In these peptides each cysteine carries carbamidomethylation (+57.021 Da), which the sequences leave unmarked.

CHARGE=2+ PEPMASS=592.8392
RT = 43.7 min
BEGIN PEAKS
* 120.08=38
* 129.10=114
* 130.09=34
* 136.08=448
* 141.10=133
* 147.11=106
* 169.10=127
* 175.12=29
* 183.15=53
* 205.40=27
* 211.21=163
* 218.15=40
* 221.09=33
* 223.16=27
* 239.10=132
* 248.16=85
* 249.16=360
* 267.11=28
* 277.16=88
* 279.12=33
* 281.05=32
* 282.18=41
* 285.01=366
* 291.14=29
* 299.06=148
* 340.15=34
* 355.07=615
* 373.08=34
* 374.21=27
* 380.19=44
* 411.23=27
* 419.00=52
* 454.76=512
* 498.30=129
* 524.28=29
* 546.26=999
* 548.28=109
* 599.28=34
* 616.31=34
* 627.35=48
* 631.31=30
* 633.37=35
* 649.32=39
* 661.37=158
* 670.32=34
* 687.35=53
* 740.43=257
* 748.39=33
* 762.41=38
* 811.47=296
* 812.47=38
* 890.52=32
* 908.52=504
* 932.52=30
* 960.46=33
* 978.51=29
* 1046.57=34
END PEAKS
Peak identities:
m/z 147.11: y1
m/z 248.16: y2
m/z 498.30: y4
m/z 627.35: y5
m/z 740.43: y6
m/z 811.47: y7
m/z 908.52: y8
m/z 454.76: y8²⁺
m/z 277.16: b2
m/z 374.21: b3
m/z 129.10: y1-H2O
m/z 130.09: y1-NH3
m/z 890.52: y8-H2O
m/z 249.16: a2
m/z 141.10: int PA-CO
m/z 169.10: int PA
m/z 267.11: int EH
m/z 282.18: int PAL
m/z 380.19: int LEH
m/z 411.23: int PALE
m/z 548.28: int PALEH
m/z 661.37: int PALEHL
m/z 136.08: imm. Y
Putative peptide: LYPALEHLTK (very strong)
Modifications: none
Elemental formula: C56H89N13O15
Theoretical neutral mass: 1183.6601 Da
Precursor error: +3.2 ppm
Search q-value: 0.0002
From protein: Fumarate hydratase class II (fumC, Q579Q3)

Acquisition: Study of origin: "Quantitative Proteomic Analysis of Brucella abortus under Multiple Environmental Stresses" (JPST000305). This one is from Brucella abortus. Sample conditions: strain: 104-M; material: cells. The proteins were cleaved with trypsin. The mass spectrometer was Q Exactive.